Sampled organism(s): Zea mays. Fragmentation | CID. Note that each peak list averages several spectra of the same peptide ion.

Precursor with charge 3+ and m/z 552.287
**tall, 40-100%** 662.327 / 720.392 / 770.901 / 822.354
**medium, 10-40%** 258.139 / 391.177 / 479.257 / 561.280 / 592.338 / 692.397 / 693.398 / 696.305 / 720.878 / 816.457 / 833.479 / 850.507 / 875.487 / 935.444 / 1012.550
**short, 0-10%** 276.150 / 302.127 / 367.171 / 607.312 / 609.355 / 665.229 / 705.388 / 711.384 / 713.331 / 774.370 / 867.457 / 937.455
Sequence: DIHLLQLC(+57.02)TGIDEK
P(correct): 0.99
Modifications: carbamidomethylation on C8; Calculated monoisotopic mass: 1653.8396 Da; Share of listed intensity explained: 67%; Cleavages seen: 8 of 13; Stretches of unproven order: D1-L4, G10-I11, E13-K14
Assigned peaks:
276.150,y2
391.177,y3
561.280,y5
662.327,y6
822.354,y7
935.444,y8
479.257,b4
592.338,b5
720.392,b6
833.479,b7
258.139,y2-H2O
816.457,b7-NH3
692.397,a6